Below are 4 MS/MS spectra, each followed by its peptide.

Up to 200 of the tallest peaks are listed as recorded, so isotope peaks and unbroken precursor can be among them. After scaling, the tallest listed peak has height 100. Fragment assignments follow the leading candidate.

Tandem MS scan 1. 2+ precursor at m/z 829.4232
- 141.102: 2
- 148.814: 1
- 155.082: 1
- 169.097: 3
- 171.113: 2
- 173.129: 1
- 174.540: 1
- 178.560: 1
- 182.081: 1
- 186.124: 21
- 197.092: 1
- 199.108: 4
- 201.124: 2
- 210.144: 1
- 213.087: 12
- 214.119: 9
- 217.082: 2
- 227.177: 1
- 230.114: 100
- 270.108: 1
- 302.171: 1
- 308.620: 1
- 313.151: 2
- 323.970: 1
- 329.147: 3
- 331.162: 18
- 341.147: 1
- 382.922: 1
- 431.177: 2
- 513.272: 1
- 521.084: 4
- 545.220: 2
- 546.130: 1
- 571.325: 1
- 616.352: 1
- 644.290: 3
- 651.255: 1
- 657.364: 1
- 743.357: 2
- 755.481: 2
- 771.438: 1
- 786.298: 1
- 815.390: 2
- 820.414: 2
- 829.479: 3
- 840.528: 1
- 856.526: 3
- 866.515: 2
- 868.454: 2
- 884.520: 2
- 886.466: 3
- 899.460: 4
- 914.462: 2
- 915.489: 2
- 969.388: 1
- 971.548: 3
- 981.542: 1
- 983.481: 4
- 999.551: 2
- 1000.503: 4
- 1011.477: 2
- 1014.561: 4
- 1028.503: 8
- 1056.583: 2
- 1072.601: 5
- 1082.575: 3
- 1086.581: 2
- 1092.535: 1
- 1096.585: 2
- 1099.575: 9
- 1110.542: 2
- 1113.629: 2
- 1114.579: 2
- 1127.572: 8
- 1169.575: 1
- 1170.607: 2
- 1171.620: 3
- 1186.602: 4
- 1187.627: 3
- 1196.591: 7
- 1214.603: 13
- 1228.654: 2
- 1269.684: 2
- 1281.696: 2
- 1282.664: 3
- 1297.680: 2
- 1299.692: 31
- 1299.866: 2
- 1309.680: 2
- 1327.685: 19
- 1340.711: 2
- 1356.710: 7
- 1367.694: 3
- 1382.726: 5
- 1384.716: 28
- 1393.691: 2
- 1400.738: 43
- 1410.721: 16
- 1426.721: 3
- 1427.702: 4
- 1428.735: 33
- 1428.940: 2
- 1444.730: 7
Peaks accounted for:
230.114,y2
331.162,y3
915.489,y8
1014.561,y9
1113.629,y10
1228.654,y11
1444.730,y13
214.119,b2
329.147,b3
545.220,b5
644.290,b6
743.357,b7
899.460,b8
1028.503,b9
1127.572,b10
1214.603,b11
1327.685,b12
1428.735,b13
213.087,y2-17
313.151,y3-18
513.272,y5-18
1426.721,y13-18
1427.702,y13-17
197.092,b2-17
1011.477,b9-17
1110.542,b10-17
1196.591,b11-18
1309.680,b12-18
1410.721,b13-18
186.124,a2
1000.503,a9
1099.575,a10
1186.602,a11
1299.692,a12
1400.738,a13
820.414,p-18^2
171.113,int. TP-28
173.129,int. SL-28
199.108,int. TP
201.124,int. SL
217.082,int. DT
302.171,int. SLT
431.177,int. VDTD
Top hit: NVDTDVVREVSLTPN [almost certain, 99%]
Modified residues: none
Share of listed intensity explained: 74%
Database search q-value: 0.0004
From protein: PDZ GRASP-type domain-containing protein (CELE_Y42H9AR.1, Q9N3Y1)
Measured neutral mass: 1656.832 Da
Peptide ends: one end was not made by the enzyme

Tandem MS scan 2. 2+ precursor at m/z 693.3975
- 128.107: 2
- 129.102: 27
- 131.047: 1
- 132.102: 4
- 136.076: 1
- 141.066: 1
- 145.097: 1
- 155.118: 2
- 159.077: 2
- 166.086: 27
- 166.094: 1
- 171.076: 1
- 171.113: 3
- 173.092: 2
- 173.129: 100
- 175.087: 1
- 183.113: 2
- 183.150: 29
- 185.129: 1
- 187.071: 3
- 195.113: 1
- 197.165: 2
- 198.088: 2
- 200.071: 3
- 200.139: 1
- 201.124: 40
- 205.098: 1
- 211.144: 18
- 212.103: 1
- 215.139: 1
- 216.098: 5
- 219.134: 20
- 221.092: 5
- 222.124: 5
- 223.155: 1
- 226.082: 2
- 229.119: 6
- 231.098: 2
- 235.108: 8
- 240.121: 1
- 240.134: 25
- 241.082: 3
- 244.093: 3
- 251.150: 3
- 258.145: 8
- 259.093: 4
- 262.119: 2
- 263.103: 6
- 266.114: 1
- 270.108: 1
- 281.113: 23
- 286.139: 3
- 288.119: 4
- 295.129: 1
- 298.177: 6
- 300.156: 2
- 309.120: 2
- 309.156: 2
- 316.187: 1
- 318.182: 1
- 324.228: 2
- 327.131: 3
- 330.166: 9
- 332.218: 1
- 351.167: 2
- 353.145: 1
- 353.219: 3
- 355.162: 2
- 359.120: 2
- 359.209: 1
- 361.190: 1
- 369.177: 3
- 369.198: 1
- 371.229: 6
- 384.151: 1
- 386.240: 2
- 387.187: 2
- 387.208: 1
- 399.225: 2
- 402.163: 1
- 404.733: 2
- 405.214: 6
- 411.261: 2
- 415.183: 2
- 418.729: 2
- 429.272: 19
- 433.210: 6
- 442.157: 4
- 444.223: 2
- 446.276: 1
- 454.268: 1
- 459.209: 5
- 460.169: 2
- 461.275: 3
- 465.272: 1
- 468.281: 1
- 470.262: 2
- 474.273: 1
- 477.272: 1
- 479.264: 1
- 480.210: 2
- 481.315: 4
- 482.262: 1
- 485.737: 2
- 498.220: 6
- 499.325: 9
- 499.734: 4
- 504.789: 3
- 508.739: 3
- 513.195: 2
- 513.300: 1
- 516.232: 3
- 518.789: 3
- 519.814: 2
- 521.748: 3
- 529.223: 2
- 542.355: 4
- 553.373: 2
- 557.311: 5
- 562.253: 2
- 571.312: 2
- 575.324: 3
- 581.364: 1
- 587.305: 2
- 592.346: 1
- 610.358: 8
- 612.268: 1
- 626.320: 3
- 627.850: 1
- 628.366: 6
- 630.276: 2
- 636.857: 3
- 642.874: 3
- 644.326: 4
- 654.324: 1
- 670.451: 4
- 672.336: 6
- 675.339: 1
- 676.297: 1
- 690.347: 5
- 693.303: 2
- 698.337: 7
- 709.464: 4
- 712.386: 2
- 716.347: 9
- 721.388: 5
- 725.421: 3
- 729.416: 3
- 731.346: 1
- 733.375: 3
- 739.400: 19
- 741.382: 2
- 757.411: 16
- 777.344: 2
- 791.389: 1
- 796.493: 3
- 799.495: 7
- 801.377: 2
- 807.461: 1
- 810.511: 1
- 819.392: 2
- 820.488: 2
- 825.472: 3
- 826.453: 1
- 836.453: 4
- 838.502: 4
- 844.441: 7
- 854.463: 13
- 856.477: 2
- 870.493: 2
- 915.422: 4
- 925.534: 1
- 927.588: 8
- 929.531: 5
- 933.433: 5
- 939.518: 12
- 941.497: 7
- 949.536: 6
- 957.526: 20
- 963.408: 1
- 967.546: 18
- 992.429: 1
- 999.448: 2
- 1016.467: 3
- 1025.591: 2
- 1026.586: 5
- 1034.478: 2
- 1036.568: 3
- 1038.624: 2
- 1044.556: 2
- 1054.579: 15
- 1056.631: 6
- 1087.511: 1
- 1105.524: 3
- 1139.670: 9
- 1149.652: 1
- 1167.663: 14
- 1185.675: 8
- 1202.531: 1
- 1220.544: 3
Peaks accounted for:
132.102,y1
219.134,y2
332.218,y3
429.272,y4
542.355,y5
670.451,y6
799.495,y7
927.588,y8
1056.631,y9
1185.675,y10
642.874,y11^2
201.124,b2
330.166,b3
459.209,b4
587.305,b5
716.347,b6
844.441,b7
957.526,b8
479.264,b8^2
1054.579,b9
1167.663,b10
627.850,b11^2
411.261,y4-18
1038.624,y9-18
519.814,y9-18^2
183.113,b2-18
698.337,b6-18
939.518,b8-18
470.262,b8-18^2
1036.568,b9-18
518.789,b9-18^2
1149.652,b10-18
575.324,b10-18^2
173.129,a2
929.531,a8
1026.586,a9
1139.670,a10
183.150,int. LP-28
211.144,int. LP
229.119,int. VE
231.098,int. EE-28
240.134,int. EK-18
241.082,int. EE-18
258.145,int. EK
259.093,int. EE
298.177,int. PIS
324.228,int. LPI
353.219,int. EKL-18
369.177,int. EEK-18
371.229,int. EKL
386.240,int. KEK
387.187,int. EEK
468.281,int. EKLP
499.325,int. KEKL
516.232,int. EEKE
Top hit: TVEEKEKLPISL [almost certain, 99%]
Modified residues: none
Share of listed intensity explained: 51%
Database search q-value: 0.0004
From protein: SRF-dependent transcription regulation-associated protein (C03H5.3, O16657)
Measured neutral mass: 1384.780 Da
Peptide ends: one end was not made by the enzyme

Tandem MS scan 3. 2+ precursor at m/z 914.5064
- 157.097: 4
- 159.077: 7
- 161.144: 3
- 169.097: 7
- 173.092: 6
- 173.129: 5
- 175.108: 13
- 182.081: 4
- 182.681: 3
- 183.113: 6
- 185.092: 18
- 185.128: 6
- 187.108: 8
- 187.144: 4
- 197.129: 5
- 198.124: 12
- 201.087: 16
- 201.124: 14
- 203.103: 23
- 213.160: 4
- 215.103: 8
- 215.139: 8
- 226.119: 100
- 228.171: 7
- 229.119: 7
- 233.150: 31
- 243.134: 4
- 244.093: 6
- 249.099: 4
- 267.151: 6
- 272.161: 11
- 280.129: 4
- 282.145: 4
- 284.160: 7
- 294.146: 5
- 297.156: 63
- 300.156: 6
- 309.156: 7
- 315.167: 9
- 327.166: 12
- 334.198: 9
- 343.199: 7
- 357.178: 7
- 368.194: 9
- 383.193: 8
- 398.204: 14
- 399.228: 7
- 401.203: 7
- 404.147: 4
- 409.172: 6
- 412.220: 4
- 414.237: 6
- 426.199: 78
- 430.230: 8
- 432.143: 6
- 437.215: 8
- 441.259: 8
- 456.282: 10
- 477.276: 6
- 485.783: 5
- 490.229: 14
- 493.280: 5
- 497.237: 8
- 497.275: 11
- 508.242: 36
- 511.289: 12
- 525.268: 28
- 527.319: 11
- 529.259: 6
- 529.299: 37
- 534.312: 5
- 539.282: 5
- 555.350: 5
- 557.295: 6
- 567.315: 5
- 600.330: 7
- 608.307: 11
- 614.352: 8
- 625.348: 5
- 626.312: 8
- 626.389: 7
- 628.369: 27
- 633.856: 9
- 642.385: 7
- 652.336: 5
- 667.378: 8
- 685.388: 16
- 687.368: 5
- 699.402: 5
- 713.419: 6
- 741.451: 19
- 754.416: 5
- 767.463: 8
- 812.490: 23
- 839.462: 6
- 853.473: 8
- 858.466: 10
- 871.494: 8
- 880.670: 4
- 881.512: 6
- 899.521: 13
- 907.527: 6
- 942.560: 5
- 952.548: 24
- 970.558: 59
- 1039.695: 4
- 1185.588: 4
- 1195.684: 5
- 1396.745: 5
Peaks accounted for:
233.150,y2
334.198,y3
858.466,y8
187.108,b2
529.299,b5
628.369,b6
741.451,b7
812.490,b8
899.521,b9
970.558,b10
485.783,b10^2
534.312,b11^2
633.856,b13^2
215.139,y2-18
1396.745,y14-18
169.097,b2-18
511.289,b5-18
881.512,b9-18
441.259,b9-18^2
952.548,b10-18
625.348,b13-17^2
942.560,a10
272.161,int. LAS
282.145,int. AEV-18
297.156,int. APQ
300.156,int. AEV
327.166,int. ASAP
343.199,int. VKD
368.194,int. APQA
399.228,int. DVLA
401.203,int. AEVT
426.199,int. PQAE
430.230,int. SVKD
456.282,int. KDVL
525.268,int. PQAEV
626.312,int. PQAEVT
Top hit: VSVKDVLASAPQAEVTTL [almost certain, 99%]
Modified residues: none
Share of listed intensity explained: 48%
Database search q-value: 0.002
From protein: Cytochrome b-c1 complex subunit 1, mitochondrial (ucr-1, P98080)
Measured neutral mass: 1826.998 Da
Peptide ends: one end was not made by the enzyme

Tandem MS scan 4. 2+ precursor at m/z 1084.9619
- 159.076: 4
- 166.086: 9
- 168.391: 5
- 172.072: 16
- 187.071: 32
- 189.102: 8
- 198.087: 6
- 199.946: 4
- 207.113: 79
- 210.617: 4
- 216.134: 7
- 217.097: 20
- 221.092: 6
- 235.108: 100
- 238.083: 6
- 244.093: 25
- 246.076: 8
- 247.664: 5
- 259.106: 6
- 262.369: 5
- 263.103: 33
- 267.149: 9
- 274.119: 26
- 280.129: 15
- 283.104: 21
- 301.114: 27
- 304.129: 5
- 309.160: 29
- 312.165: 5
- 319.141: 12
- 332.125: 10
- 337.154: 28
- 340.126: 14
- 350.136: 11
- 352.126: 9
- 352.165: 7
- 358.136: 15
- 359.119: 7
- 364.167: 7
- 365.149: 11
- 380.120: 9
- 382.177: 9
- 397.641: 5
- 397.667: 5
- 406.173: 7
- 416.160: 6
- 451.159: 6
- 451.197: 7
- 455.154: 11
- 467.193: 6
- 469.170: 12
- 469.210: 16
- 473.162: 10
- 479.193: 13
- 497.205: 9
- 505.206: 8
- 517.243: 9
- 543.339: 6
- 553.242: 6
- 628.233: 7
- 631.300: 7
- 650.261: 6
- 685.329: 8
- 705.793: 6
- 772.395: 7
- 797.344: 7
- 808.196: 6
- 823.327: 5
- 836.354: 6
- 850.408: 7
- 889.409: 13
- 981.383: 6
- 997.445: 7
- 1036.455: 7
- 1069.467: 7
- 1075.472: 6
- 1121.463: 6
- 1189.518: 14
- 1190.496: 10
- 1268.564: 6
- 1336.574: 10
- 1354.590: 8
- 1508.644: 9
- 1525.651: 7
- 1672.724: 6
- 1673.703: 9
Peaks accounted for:
166.086,y1
280.129,y2
337.154,y3
823.327,y9
981.383,y11
1354.590,y15
1525.651,y17
1672.724,y18
235.108,b2
350.136,b3
497.205,b4
263.103,y2-17
319.141,y3-18
505.206,y5-18
1121.463,y13-18
1336.574,y15-18
1508.644,y17-17
217.097,b2-18
332.125,b3-18
479.193,b4-18
1069.467,b10-18
207.113,a2
469.210,a4
172.072,int. GGG
244.093,int. GEG
259.106,int. GNS
283.104,int. EGN-18
301.114,int. EGN
352.165,int. FFG
358.136,int. GEGN
406.173,int. FGNS
467.193,int. N[Deamidated]FFG
Top hit: SFN[Deamidated]FFGNSKGTSAGEGGGEGNF [highly likely, 90%]
Modified residues: deamidation on N3
Share of listed intensity explained: 55%
From protein: Synaptonemal complex protein 4 (syp-4, Q9N5K3)
Measured neutral mass: 2167.909 Da

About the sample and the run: Sample species: Caenorhabditis elegans. Digestion: chymotrypsin.